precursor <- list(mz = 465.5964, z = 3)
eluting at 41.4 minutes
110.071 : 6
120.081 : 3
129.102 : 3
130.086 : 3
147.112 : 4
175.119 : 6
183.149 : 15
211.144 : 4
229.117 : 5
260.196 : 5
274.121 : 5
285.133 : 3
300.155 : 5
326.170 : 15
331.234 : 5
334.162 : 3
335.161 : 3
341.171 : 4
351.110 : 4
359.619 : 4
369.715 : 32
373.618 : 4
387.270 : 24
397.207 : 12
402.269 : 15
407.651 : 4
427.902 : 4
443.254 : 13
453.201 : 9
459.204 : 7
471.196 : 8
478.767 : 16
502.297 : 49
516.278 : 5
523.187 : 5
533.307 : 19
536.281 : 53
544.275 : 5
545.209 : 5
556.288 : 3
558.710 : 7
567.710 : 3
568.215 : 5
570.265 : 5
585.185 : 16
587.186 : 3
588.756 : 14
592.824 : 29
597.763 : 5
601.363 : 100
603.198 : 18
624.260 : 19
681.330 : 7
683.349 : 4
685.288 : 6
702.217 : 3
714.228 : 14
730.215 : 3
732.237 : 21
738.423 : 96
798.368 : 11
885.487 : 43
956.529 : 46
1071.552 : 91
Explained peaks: y5 = 601.363; y6 = 738.423; y9 = 1071.552; y9(2+) = 536.281; y4 = 502.297; y8 = 956.529; y7 = 885.487; y6(2+) = 369.715; y10(2+) = 592.824; y3 = 387.270; y8(2+) = 478.767; a2 = 183.149; int. PID = 326.170; int. PIDA = 397.207; int. DAFH = 471.196; int. PIDAFH = 681.330; y1 = 175.119; imm. H = 110.071; int. ID = 229.117; int. PIDAF = 544.275; int. IDA = 300.155; y11(3+) = 427.902; b2 = 211.144; imm. F = 120.081; int. FH = 285.133
Match: LPIDAFHVDLVR (very high, 99%)
Calculated monoisotopic mass: 1393.7718 Da
Error: -3.2 ppm
Share of listed intensity explained: 70%
Measured neutral mass: 1393.767 Da
Stretches of unproven order: L10-V11

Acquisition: The material is from Polytomella sp. SAG 198.80. The sample: strain: SAG 198.80; material: cells; medium: HBP medium with butyrate (1 gC/L); time: exponential growth phase. Proteins were proteolysed with trypsin. Mass spectrometer used: Q Exactive HF.